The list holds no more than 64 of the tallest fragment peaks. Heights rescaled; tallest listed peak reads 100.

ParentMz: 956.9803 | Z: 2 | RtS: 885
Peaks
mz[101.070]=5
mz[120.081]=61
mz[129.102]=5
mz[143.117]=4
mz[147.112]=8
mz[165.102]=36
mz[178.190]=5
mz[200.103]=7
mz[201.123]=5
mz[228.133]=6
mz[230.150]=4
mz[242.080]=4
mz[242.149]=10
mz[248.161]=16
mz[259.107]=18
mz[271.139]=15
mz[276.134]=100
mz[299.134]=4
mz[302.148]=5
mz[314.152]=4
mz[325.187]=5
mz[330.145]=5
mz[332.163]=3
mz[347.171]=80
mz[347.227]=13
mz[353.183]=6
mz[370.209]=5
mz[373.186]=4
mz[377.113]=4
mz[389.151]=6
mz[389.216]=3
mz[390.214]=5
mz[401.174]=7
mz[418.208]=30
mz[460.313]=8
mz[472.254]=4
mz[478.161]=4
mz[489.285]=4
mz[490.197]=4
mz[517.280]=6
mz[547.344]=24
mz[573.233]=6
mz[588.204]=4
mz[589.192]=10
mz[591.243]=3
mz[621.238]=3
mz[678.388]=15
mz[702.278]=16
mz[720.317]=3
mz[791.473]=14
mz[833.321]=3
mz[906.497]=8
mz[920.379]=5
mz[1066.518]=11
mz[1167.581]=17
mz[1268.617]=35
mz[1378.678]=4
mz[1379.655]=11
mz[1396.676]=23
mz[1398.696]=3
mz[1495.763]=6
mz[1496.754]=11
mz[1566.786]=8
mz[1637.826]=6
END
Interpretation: FQAAVQTTC(+57.02)DLMSLVTK
Estimated probability: 99%
PTMs: carbamidomethylation on C9; Chemical formula: C82H137N21O27S2; Precursor error: +1.4 ppm; Share of listed intensity explained: 80%; Backbone bonds with an ion: 15 of 16; Precursor neutral mass: 1911.946 Da
Assignments:
| m/z | ion |
|---|---|
| 101.070 | immonium Q |
| 120.081 | immonium F |
| 129.102 | y1-H2O |
| 147.112 | y1 |
| 200.103 | QA internal |
| 201.123 | SL internal |
| 228.133 | VQ internal |
| 230.150 | y2-H2O |
| 242.149 | AAV internal |
| 248.161 | y2 |
| 259.107 | b2-NH3 |
| 271.139 | QAA internal |
| 276.134 | b2 |
| 314.152 | LMS-H2O internal |
| 330.145 | b3-NH3 |
| 332.163 | LMS internal |
| 347.171 | b3 |
| 347.227 | y3 |
| 370.209 | QAAV internal |
| 377.113 | TC(+57.02)D internal |
| 389.151 | C(+57.02)DL internal |
| 390.214 | a4 |
| 418.208 | b4 |
| 460.313 | y4 |
| 478.161 | TTC(+57.02)D internal |
| 489.285 | a5 |
| 490.197 | TC(+57.02)DL internal |
| 517.280 | b5 |
| 547.344 | y5 |
| 678.388 | y6 |
| 791.473 | y7 |
| 906.497 | y8 |
| 1066.518 | y9 |
| 1167.581 | y10 |
| 1268.617 | y11 |
| 1378.678 | y12-H2O |
| 1379.655 | y12-NH3 |
| 1396.676 | y12 |
| 1495.763 | y13 |
| 1566.786 | y14 |
| 1637.826 | y15 |

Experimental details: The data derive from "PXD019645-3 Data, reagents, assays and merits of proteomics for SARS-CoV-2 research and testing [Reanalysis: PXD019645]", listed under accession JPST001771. The protease used was trypsin. The instrument in this experiment was Orbitrap Fusion Lumos.